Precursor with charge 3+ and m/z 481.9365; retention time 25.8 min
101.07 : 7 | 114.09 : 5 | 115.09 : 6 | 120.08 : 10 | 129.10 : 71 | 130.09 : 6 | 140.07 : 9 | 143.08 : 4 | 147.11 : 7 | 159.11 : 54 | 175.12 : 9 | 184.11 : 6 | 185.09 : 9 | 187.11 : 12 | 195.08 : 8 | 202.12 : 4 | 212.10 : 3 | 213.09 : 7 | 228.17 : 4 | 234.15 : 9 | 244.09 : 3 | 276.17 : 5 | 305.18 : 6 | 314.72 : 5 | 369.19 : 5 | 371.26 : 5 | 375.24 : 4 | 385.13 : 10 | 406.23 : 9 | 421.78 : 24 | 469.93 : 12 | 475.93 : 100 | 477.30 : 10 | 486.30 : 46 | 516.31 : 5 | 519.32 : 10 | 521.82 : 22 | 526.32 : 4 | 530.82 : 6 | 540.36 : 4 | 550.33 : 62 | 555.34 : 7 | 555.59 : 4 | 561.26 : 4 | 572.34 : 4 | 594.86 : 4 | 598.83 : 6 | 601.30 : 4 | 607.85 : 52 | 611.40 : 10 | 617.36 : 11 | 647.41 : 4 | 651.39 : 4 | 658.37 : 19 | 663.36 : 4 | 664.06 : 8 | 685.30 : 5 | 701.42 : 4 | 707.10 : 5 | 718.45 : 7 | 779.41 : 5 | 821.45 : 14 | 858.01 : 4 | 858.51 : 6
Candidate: QTDGAETIALRLR
Chance of being right: 0.99
Mods: none
Elemental formula: C60H106N20O21
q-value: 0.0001
Source protein: Guanylate kinase (Amuc_1489, B2UL38)
Organism: Akkermansia muciniphila
Precursor neutral mass: 1442.788 Da
Residues the ladder does not order: A9-L12
Peak assignments:
| m/z | ion |
|---|---|
| 101.07 | a1+ |
| 175.12 | y1+ |
| 202.12 | a2+ |
| 212.10 | b2-H2O+ |
| 213.09 | b2-NH3+ |
| 244.09 | int(DGA) |
| 314.72 | y5++ |
| 371.26 | y6++ |
| 385.13 | b4-NH3+ |
| 421.78 | y7++ |
| 475.93 | p-H2O+++ |
| 477.30 | y8-H2O++ |
| 486.30 | y8++ |
| 521.82 | y9++ |
| 540.36 | y4-NH3+ |
| 550.33 | y10++ |
| 598.83 | y11-H2O++ |
| 607.85 | y11++ |
| 611.40 | y5-NH3+ |
| 658.37 | y12++ |

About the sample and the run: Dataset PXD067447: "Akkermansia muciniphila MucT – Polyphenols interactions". Organism(s): Akkermansia muciniphila ATCC BAA-835. Recorded for this sample: strain: MucT (ATCC BAA-835); material: cells; medium: basal medium; treatment: vehicle control; time: 12 h. Proteolysis: trypsin. Instrument: Orbitrap Exploris 480; fragmentation: HCD.